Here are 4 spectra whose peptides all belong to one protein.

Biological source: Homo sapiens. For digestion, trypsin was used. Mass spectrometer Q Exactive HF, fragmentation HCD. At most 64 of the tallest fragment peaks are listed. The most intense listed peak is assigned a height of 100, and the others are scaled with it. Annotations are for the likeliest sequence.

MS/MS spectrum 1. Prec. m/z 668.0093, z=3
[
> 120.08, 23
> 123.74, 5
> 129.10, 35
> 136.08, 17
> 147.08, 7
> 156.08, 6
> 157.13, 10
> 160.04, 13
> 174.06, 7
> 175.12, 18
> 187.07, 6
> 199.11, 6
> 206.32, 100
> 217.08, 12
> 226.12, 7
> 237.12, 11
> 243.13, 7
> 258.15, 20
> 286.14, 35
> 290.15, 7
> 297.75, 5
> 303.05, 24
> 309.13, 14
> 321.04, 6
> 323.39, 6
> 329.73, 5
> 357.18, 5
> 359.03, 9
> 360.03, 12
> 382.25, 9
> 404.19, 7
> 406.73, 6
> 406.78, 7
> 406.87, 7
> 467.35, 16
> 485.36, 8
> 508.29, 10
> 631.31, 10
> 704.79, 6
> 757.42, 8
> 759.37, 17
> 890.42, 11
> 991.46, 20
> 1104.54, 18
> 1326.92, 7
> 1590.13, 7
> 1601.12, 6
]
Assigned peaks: 175.12 = y(1)+ +R; 290.15 = y(2)+ +D; 404.19 = y(3)+ +N; 631.31 = y(5)+ +NL; 759.37 = y(6)+ +Q; 890.42 = y(7)+ +M; 991.46 = y(8)+ +T; 1104.54 = y(9)+ +L; 286.14 = b(3)+ +DGL; 258.15 = a(3)+
Putative peptide: DGLLAGNEKLTMQNLNDR
Confidence: 0.99

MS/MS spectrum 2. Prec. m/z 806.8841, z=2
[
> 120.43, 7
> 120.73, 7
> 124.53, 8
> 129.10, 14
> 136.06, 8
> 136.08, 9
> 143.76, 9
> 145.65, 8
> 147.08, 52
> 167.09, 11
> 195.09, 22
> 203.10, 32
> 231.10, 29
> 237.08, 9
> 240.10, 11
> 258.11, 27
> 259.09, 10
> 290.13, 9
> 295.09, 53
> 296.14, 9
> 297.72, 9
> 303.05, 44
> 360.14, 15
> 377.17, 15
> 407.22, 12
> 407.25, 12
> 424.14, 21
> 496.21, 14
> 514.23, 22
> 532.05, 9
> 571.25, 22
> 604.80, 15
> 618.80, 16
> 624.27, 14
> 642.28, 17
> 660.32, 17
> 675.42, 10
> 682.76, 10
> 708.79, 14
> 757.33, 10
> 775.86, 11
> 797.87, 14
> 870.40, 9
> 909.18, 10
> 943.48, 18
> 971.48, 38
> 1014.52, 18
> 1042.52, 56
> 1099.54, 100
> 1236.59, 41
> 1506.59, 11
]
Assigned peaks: 147.08 = y(1)+ +Q; 377.17 = y(3)+ +TE; 514.23 = y(4)+ +H; 571.25 = y(5)+ +G; 642.28 = y(6)+ +A; 870.40 = y(8)+ +EV; 231.10 = b(2)+ +TE; 360.14 = b(3)+ +E; 971.48 = b(8)+; 1042.52 = b(9)+ +A; 1099.54 = b(10)+ +G; 1236.59 = b(11)+ +H; 618.80 = b(11)++; 258.11 = y(2)-H2O+; 259.09 = y(2)-NH3+; 496.21 = y(4)-H2O+; 624.27 = y(6)-H2O+; 660.32 = b(12)-H2O++; 203.10 = a(2)+; 943.48 = a(8)+; 1014.52 = a(9)+; 797.87 = precursor-H2O++; 167.09 = int. GH-CO; 195.09 = int. GH; 296.14 = int. GHT
Putative peptide: TEELNREVAGHTEQ
Confidence: 0.99

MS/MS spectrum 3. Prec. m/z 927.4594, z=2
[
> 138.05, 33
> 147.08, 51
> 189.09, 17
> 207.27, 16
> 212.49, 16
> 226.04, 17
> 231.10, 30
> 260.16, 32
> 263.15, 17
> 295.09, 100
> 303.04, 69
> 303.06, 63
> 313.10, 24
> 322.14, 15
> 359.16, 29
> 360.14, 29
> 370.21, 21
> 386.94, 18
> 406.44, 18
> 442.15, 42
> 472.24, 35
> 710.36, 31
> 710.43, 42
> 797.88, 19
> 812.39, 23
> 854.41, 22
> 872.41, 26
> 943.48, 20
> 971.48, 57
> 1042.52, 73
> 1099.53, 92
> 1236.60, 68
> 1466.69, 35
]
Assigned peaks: 147.08 = y(1)+ +Q; 260.16 = y(2)+ +L; 812.39 = y(7)+; 231.10 = b(2)+ +TE; 360.14 = b(3)+ +E; 872.41 = b(7)+; 971.48 = b(8)+ +V; 1042.52 = b(9)+ +A; 1099.53 = b(10)+ +G; 1236.60 = b(11)+ +H; 1466.69 = b(13)+ +TE; 797.88 = b(14)++ +Q; 854.41 = b(15)++ +L; 370.21 = y(3)-H2O+; 943.48 = a(8)+; 359.16 = int. TEQ; 472.24 = int. TEQL
Putative peptide: TEELNREVAGHTEQLQ
Confidence: 0.99

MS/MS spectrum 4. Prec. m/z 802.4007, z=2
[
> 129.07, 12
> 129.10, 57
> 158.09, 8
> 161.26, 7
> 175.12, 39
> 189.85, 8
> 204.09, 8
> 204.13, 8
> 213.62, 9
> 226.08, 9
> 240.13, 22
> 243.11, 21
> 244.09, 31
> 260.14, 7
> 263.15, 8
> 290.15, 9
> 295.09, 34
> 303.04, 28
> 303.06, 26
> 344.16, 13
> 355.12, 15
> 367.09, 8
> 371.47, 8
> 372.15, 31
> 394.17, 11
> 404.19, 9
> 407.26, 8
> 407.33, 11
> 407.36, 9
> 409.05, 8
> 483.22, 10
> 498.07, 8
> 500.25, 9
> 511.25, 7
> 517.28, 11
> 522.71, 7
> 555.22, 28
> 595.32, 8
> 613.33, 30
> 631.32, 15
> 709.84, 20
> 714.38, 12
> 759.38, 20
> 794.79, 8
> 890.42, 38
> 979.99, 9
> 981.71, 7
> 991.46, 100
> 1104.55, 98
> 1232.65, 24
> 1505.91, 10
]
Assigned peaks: 175.12 = y(1)+ +R; 290.15 = y(2)+ +D; 404.19 = y(3)+ +N; 517.28 = y(4)+ +L; 631.32 = y(5)+ +N; 759.38 = y(6)+ +Q; 890.42 = y(7)+ +M; 991.46 = y(8)+ +T; 1104.55 = y(9)+ +L; 1232.65 = y(10)+ +K; 129.07 = b(2)+ +AG; 243.11 = b(3)+ +N; 372.15 = b(4)+ +E; 500.25 = b(5)+ +K; 613.33 = b(6)+ +L; 714.38 = b(7)+ +T; 158.09 = y(1)-NH3+; 226.08 = b(3)-NH3+; 355.12 = b(4)-NH3+; 483.22 = b(5)-NH3+; 595.32 = b(6)-H2O+; 344.16 = a(4)+; 244.09 = int. NE
Putative peptide: AGNEKLTMQNLNDR
Confidence: 0.99

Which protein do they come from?
Keratin, type I cytoskeletal 19 (KRT19, P08727).

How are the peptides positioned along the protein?
DGLLAGNEKLTMQNLNDR (73-90), AGNEKLTMQNLNDR (77-90), TEELNREVAGHTEQ (275-288), TEELNREVAGHTEQLQ (275-290).

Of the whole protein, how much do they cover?
Residues covered: 34; residues in the protein: 400; coverage: 8%.